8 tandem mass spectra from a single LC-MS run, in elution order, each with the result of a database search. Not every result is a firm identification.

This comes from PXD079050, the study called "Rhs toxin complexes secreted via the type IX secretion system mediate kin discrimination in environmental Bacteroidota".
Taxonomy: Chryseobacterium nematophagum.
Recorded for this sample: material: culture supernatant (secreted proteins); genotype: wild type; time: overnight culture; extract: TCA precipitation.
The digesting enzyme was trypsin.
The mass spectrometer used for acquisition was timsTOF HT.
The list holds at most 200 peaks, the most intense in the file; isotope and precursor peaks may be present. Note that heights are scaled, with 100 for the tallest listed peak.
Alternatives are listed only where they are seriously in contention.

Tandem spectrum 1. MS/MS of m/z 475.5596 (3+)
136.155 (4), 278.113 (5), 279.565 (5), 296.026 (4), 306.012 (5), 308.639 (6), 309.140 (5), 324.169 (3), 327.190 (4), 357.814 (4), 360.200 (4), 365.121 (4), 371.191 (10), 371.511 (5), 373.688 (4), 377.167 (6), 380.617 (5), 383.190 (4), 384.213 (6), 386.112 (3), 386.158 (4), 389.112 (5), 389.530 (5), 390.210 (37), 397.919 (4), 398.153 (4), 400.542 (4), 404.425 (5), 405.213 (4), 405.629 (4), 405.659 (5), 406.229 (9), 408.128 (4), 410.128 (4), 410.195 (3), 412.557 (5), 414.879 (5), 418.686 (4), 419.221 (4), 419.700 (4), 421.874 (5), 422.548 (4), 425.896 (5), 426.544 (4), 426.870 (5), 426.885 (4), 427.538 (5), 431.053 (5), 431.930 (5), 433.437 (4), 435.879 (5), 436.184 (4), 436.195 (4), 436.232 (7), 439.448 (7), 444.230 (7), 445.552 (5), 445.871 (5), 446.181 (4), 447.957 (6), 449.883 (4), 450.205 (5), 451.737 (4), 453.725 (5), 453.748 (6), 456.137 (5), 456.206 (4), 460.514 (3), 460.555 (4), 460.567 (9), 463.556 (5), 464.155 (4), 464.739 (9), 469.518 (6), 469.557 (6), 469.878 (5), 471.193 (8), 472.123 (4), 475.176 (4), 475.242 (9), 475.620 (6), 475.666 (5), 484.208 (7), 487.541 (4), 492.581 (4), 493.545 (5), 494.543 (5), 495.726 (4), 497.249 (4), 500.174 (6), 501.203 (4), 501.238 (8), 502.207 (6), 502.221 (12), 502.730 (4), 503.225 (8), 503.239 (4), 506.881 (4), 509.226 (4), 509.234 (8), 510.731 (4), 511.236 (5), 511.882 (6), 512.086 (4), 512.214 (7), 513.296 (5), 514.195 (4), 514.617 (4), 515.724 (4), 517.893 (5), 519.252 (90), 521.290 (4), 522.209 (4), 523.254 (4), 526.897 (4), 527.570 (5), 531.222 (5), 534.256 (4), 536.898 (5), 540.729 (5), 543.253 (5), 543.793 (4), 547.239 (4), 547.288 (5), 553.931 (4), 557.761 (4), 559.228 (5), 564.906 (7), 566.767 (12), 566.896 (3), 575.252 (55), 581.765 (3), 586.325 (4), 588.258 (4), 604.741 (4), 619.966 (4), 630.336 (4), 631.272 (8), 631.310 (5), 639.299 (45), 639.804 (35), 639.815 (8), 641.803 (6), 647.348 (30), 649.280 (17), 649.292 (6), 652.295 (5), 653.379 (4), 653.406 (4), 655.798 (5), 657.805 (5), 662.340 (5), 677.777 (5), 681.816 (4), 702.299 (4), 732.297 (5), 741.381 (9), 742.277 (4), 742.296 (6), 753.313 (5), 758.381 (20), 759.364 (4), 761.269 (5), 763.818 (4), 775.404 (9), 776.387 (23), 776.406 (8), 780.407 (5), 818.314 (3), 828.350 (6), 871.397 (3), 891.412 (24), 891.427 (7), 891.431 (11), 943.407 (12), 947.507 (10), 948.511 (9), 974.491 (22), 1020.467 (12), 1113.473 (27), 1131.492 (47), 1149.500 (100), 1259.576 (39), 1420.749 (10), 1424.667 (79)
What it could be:
1) DIDEFSAELETR (outside chance)
2) TNGFNIRC(cam)ISEN (outside chance)
Interpreted peaks (first sequence):
324.17  y5^2
405.21  y3
469.56  p-H2O^3
469.88  p-NH3^3
647.35  y5
1020.47  b9
1131.49  b10-H2O
1149.50  b10

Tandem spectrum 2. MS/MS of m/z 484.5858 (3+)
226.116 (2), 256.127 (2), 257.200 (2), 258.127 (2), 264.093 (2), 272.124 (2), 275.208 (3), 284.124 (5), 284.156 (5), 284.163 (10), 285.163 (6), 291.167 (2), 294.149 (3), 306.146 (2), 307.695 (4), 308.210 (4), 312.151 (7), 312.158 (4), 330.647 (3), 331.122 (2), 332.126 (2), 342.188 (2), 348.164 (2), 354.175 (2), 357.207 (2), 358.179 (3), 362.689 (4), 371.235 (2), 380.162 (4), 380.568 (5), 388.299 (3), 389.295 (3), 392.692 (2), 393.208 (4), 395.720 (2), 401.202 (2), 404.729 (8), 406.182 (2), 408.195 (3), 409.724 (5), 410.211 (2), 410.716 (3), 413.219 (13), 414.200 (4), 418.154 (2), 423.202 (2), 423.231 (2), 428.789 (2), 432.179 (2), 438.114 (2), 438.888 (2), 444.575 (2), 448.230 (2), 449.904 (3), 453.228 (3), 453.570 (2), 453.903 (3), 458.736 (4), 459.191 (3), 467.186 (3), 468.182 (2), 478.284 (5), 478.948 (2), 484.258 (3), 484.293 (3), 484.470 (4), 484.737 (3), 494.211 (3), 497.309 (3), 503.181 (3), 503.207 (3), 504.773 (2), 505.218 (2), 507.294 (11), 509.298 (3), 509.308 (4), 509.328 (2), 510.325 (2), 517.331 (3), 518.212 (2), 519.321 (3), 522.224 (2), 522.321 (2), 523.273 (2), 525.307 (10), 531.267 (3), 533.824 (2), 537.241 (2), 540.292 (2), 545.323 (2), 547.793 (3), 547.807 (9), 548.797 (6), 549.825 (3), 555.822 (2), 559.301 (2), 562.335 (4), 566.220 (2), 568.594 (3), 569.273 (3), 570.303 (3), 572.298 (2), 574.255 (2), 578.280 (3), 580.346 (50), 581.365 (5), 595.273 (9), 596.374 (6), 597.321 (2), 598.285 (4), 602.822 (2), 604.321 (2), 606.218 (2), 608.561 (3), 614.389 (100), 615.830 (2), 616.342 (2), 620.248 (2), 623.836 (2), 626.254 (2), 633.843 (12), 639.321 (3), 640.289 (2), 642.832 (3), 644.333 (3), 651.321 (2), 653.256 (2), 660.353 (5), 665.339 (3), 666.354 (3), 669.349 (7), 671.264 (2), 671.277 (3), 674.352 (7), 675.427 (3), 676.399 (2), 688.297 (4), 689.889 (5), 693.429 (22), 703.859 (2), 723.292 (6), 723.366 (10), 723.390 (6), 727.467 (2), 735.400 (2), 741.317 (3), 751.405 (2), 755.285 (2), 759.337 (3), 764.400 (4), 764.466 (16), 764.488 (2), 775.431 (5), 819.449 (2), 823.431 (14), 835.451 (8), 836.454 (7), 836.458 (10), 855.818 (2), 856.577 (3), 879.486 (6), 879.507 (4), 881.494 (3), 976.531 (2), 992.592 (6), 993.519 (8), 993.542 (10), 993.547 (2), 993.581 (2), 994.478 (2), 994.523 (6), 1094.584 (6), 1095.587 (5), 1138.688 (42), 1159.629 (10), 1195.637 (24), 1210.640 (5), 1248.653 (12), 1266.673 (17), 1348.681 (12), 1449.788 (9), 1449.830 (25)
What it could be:
1) NAATTNDAIASFKK (secure)
Interpreted peaks:
275.21  y2
306.15  int ASF
331.12  int TND
414.20  int NDAI
509.31  y4
547.79  y10^2
562.34  y5-H2O
580.35  y5
633.84  y12^2
644.33  b13-H2O^2
660.35  y13-H2O^2
669.35  y13^2
671.26  b7-NH3
675.43  y6-H2O
676.40  y6-NH3
688.30  b7
693.43  y6
741.32  b8-H2O
759.34  b8
764.47  y7
879.49  y8
993.54  y9
1094.58  y10
1095.59  y10 13C
1195.64  y11
1248.65  y12-H2O
1266.67  y12

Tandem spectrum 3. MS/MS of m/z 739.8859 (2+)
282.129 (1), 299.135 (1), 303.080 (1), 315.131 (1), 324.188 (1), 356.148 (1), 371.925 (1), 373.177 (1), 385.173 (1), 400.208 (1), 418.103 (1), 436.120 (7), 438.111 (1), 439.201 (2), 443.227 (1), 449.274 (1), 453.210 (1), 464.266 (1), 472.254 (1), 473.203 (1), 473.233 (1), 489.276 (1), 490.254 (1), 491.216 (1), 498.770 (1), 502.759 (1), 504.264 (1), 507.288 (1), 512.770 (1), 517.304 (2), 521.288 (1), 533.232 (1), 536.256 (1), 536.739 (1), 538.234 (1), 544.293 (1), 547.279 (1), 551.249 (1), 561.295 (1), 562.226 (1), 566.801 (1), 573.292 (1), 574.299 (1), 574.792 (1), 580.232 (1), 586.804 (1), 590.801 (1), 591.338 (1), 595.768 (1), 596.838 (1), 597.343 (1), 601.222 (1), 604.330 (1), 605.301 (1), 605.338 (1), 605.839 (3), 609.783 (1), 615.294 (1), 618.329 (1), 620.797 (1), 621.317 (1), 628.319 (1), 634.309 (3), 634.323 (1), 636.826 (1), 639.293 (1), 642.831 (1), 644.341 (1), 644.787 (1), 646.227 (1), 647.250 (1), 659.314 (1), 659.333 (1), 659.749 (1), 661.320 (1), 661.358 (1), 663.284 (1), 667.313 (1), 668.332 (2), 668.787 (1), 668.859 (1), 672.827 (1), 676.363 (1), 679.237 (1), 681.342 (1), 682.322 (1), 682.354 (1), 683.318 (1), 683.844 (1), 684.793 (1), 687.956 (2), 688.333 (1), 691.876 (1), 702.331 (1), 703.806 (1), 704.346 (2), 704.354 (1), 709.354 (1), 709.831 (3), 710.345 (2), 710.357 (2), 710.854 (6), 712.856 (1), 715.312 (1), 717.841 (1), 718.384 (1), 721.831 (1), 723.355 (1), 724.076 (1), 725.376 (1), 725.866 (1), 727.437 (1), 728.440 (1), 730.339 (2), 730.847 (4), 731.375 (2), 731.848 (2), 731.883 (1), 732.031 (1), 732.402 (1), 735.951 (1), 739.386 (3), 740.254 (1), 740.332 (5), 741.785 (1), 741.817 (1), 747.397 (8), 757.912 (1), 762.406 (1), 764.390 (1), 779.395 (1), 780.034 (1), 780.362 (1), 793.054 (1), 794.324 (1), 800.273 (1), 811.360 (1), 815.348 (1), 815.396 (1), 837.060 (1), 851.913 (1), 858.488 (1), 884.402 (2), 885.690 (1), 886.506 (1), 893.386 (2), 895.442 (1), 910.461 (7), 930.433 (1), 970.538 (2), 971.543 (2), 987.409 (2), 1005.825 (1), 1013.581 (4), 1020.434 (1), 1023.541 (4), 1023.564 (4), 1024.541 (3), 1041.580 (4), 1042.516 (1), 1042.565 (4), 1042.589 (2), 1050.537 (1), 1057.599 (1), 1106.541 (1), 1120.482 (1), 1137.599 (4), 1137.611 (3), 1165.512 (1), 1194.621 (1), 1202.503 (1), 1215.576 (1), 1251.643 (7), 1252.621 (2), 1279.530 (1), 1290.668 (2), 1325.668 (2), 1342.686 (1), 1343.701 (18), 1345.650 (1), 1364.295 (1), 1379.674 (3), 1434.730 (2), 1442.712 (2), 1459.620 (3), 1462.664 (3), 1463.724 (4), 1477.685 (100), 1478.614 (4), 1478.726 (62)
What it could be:
1) VQGGNIYLSQSANK (probable)
Interpreted peaks:
439.20  b5-NH3
547.28  y5
634.31  y6
681.34  y13-H2O^2
731.38  p-NH3^2
747.40  y7
910.46  y8
1023.54  y9
1024.54  y9 13C
1042.52  b10-H2O
1137.60  y10
1194.62  y11
1251.64  y12
1379.67  y13

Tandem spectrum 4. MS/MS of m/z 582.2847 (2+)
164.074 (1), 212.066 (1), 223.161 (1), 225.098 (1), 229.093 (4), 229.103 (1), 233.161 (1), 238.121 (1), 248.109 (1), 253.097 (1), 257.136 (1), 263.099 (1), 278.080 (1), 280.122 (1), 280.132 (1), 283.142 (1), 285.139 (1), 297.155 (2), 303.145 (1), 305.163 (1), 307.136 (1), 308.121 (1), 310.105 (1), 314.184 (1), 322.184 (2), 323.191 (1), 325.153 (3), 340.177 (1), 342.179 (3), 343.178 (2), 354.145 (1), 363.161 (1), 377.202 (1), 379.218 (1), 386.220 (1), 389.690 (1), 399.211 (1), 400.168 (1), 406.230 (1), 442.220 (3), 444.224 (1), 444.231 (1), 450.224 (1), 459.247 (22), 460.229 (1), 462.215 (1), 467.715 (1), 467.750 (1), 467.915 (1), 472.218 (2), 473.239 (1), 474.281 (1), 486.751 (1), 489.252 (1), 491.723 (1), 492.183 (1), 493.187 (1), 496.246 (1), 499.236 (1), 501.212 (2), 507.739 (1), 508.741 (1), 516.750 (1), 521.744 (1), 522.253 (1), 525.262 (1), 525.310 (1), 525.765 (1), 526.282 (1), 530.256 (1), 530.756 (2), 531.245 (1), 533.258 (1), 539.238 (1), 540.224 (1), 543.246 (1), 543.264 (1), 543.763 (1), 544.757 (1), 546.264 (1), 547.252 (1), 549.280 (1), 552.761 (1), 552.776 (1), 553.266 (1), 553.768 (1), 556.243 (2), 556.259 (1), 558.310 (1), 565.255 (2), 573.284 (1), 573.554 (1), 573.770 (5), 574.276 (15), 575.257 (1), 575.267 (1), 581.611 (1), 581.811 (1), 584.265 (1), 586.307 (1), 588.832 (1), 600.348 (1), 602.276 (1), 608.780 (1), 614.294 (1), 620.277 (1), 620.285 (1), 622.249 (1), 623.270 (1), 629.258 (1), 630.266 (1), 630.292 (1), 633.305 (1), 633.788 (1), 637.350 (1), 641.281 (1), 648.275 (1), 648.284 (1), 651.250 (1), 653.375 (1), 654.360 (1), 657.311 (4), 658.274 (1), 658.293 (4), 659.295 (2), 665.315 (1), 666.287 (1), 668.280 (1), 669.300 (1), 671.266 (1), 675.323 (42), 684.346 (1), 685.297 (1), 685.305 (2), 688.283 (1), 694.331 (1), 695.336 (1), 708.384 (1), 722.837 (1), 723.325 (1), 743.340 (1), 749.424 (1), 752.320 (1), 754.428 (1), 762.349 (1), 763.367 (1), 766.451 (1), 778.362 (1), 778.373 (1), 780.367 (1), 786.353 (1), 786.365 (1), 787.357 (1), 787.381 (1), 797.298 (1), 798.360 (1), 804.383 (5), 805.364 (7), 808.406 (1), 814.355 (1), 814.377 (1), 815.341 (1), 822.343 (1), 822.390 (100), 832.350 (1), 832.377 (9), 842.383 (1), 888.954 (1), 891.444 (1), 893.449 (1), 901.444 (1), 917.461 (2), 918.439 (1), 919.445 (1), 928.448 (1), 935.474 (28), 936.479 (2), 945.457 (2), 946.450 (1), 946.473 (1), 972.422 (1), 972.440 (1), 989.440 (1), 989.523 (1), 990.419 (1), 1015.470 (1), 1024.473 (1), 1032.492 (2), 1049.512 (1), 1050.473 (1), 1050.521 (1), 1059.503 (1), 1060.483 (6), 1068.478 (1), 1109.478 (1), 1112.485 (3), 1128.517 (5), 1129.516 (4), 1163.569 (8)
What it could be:
1) NNIFTDHFR (secure)
Interpreted peaks:
212.07  b2-NH3
229.09  b2
305.16  y2-NH3
314.18  a3
322.18  y2
325.15  b3-NH3
342.18  b3
442.22  y3-NH3
459.25  y3
472.22  b4-NH3
501.21  int FTDH
516.75  y8-NH3^2
525.26  y8^2
525.77  y8^2 13C
556.26  y4-H2O
573.28  p-H2O^2
573.77  p-NH3^2
574.28  y4
657.31  y5-H2O
658.29  y5-NH3
659.30  y5-NH3 13C
675.32  y5
804.38  y6-H2O
805.36  y6-NH3
822.39  y6
842.38  b7
917.46  y7-H2O
918.44  y7-NH3
919.45  y7-NH3 13C
935.47  y7
936.48  y7 13C
972.42  b8-NH3
989.44  b8
1032.49  y8-NH3
1049.51  y8
1050.52  y8 13C

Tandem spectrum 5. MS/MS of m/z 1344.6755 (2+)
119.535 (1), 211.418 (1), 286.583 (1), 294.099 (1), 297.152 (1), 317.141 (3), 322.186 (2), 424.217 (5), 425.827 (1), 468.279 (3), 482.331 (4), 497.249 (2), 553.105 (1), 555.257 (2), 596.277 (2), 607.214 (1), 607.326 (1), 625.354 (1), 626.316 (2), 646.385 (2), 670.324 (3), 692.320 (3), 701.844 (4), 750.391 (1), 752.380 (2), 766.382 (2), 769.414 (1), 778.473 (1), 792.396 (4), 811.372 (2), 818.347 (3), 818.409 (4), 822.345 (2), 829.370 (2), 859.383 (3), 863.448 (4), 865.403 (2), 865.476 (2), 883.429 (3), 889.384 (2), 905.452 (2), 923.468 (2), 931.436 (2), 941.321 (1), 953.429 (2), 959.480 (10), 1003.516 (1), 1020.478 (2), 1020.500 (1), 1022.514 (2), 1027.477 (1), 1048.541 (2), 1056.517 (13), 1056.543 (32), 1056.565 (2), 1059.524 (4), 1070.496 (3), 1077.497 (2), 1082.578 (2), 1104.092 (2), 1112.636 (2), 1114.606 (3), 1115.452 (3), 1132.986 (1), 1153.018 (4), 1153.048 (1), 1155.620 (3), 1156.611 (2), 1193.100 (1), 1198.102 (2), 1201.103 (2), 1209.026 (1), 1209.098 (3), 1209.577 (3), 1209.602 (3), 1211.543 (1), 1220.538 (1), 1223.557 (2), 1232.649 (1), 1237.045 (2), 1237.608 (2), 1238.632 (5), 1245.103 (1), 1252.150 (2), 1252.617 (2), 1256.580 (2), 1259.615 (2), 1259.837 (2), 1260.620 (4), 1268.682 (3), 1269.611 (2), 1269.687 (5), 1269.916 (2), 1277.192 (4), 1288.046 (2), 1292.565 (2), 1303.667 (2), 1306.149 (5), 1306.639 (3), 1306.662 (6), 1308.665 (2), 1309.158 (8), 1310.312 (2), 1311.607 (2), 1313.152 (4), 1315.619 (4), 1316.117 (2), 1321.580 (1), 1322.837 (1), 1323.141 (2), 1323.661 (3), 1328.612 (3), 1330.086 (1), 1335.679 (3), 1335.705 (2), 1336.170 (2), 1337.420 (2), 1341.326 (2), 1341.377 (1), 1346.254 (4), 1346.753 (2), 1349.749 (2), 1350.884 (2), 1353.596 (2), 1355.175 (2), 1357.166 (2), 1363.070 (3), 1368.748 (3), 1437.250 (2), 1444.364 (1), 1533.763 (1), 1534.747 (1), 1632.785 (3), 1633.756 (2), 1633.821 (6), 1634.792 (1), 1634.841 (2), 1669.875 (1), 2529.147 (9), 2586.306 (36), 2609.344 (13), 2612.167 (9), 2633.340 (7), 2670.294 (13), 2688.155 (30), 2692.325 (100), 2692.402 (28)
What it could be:
1) VATPVNWHDGEDVIVPPAVSTEEAR (probable)
Interpreted peaks:
468.28  b5
692.32  y6
750.39  b7-H2O
883.43  y17-H2O^2
905.45  b8
959.48  y9
1020.48  b9
1056.54  y10
1077.50  b10
1155.62  y11
1209.10  y22^2
1209.60  y22^2 13C
1259.62  y23^2
1268.68  y12
1269.69  y12 13C
1321.58  b12
1335.68  p-H2O^2
1336.17  p-H2O^2 13C
1349.75  y13-H2O
1632.79  b15

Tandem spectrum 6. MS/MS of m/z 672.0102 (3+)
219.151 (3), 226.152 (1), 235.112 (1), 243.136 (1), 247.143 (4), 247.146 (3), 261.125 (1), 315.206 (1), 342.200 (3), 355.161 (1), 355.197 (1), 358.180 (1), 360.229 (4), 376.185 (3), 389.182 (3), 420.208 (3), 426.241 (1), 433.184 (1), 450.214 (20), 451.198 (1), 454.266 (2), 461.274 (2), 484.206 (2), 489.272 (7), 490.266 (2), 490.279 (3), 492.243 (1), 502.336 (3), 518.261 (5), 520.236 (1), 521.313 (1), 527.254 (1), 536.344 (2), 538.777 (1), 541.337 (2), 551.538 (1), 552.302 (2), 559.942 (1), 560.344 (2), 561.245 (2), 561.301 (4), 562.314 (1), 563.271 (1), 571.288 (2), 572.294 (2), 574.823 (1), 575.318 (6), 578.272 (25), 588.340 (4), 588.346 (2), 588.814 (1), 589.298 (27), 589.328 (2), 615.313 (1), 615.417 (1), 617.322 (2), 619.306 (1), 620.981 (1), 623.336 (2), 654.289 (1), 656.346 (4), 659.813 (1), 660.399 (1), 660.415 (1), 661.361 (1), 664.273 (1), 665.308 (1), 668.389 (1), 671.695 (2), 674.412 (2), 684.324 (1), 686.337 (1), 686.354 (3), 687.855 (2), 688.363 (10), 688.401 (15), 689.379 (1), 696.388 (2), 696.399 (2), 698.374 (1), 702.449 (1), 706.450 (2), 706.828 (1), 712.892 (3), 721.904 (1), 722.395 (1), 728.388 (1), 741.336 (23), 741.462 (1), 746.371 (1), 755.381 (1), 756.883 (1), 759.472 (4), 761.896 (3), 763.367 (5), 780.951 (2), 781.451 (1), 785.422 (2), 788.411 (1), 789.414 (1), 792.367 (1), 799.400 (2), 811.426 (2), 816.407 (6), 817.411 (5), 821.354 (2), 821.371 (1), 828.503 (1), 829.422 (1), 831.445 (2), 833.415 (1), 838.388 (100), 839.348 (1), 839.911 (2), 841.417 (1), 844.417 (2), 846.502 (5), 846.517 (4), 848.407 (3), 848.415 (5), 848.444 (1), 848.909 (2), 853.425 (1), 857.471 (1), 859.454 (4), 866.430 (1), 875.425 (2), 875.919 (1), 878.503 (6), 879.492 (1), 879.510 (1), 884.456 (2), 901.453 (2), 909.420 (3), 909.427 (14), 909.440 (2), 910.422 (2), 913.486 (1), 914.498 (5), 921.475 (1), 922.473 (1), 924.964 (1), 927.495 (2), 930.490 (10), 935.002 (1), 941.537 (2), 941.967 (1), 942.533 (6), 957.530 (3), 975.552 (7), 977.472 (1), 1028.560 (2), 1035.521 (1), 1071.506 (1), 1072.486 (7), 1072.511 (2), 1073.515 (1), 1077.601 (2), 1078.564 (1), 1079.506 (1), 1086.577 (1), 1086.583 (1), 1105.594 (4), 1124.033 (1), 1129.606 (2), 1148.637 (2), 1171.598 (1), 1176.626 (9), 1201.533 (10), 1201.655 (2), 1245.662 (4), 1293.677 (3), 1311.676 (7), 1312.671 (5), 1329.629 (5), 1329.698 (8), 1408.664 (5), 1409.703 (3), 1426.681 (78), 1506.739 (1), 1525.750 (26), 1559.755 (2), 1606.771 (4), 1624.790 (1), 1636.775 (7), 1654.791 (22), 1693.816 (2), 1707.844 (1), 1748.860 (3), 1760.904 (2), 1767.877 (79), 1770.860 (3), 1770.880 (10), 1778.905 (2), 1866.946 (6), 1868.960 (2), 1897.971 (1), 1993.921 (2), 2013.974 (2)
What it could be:
1) FVLEVPKEYAPYQGMSR (secure)
Interpreted peaks:
219.15  a2
243.14  int LE
247.14  b2
261.13  int PY
355.20  int PKE
360.23  b3
389.18  int PYQ
433.18  y4-NH3
450.21  y4
454.27  int EVPK
461.27  a4
489.27  b4
490.28  b4 13C
492.24  int KEYA
518.26  int PKEY
560.34  a5
561.25  y5-NH3
578.27  y5
588.34  b5
588.81  b10^2
589.30  int PKEYA
664.27  int PYQGMS
686.35  int PKEYAP
741.34  y6
811.43  b14^2
838.39  y7
909.43  y8
910.42  y8 13C
924.96  y16-H2O^2
942.53  b8
1072.49  y9
1077.60  a9
1105.59  b9
1148.64  a10
1176.63  b10
1201.53  y10
1329.63  y11
1408.66  y12-H2O
1426.68  y12
1525.75  y13
1636.78  y14-H2O
1654.79  y14
1767.88  y15
1866.95  y16

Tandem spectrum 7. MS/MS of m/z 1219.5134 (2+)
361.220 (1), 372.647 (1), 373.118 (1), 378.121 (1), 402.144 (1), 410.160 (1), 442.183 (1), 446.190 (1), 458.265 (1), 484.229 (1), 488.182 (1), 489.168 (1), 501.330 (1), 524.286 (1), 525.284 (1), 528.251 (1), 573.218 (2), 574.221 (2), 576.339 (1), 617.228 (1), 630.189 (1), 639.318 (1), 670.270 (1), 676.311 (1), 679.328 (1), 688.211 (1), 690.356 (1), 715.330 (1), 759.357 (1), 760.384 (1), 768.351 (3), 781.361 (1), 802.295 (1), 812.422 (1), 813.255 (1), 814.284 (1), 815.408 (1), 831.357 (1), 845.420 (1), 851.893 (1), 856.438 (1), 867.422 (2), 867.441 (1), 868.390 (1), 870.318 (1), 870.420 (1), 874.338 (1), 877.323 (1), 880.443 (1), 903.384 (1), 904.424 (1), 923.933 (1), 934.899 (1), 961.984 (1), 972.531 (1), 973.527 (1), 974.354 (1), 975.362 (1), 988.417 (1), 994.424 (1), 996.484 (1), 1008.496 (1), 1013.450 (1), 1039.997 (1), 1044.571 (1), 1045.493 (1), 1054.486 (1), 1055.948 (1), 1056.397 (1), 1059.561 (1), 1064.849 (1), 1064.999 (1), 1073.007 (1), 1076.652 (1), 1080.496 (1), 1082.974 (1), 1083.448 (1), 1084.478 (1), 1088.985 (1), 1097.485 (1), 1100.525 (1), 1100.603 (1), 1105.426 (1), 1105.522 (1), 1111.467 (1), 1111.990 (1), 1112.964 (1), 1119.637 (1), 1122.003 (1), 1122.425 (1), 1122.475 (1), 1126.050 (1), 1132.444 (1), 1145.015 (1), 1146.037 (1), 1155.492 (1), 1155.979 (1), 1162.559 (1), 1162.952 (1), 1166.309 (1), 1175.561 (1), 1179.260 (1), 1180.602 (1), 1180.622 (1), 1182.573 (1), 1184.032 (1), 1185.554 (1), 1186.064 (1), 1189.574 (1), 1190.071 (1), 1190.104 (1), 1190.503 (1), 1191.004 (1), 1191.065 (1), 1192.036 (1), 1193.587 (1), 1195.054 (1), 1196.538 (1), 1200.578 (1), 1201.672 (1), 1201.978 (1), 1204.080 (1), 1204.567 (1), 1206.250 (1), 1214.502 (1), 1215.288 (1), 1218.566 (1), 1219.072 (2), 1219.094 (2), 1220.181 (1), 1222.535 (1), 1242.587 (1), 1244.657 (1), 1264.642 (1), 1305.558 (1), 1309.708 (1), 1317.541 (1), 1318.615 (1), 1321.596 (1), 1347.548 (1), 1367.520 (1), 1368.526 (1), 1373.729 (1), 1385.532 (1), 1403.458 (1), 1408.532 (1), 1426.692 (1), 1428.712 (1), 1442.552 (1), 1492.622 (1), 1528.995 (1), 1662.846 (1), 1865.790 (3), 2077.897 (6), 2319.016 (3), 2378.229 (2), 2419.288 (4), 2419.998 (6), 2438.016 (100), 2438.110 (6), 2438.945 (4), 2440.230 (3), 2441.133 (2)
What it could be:
1) ESGSPDPC(cam)GSFTYGEVEDYSVR (uncertain)
Interpreted peaks:
361.22  y3
524.29  y4
573.22  b6
639.32  y5
670.27  b7
768.35  y6
867.42  y7
974.35  b10
996.48  y8
1082.97  y19^2
1111.47  y20^2
1367.52  b13-H2O
1368.53  b13-H2O 13C
1385.53  b13
1442.55  b14
1865.79  y16
2077.90  y18
2438.02  p

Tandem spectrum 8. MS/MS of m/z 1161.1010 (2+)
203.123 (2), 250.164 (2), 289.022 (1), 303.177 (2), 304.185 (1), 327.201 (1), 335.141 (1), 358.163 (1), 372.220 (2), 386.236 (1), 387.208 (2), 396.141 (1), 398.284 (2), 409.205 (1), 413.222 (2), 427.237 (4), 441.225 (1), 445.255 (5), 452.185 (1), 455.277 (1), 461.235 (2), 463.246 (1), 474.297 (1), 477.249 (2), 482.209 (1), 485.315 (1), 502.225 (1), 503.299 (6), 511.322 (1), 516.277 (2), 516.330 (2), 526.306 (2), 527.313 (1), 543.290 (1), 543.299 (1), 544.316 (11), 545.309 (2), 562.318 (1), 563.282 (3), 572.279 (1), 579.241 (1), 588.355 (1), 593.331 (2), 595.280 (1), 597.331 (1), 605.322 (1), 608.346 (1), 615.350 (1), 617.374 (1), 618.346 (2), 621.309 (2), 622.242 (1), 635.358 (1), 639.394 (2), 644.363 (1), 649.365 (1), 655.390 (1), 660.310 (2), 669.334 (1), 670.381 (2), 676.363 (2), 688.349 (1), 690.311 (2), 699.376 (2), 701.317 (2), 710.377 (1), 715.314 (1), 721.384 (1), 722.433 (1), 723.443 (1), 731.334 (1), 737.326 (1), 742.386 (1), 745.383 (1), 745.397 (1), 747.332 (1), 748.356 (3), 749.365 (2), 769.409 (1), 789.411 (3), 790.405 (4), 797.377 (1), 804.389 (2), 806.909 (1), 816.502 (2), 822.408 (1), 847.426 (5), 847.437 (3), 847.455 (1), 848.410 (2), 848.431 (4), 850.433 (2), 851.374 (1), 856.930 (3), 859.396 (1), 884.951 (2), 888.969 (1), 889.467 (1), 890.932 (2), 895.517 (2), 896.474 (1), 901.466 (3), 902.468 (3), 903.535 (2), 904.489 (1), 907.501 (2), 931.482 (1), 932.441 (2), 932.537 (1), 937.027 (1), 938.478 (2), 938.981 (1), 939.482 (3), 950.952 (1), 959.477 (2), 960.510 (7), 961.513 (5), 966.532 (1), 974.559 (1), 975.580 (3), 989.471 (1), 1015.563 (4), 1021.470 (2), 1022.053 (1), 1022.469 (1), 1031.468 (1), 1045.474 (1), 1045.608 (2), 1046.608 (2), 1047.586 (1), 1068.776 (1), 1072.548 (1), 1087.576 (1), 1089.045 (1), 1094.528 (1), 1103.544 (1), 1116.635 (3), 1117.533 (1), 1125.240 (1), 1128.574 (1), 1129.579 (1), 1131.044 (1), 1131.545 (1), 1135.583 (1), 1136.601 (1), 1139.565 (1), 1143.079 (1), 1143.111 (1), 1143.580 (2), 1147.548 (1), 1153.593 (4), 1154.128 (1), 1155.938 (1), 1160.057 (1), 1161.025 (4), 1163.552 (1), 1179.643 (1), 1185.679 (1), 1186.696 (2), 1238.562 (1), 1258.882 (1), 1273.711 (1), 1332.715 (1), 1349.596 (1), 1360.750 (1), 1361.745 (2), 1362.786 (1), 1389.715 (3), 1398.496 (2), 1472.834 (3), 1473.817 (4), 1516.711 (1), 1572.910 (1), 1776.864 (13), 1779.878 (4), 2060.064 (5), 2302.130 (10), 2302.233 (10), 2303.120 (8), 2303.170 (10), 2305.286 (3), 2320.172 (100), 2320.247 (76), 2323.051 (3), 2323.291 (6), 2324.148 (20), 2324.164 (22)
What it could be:
1) AFLEVNEEGSEAAASTVISIAGR (probable)
Interpreted peaks:
303.18  y3
461.24  b4
503.30  y5
816.50  y8
903.54  y9
932.44  b8
974.56  y10
989.47  b9
1045.61  y11
1046.61  y11 13C
1116.64  y12
1332.72  y14
1389.72  y15
Another precursor seems to contribute: IYNATGQVISSGIILNNSIDVK/2 at m/z 1160.13, with y4 474.30, b5 563.28, y7 789.41, b8 847.44, y11 1185.68, y14 1472.83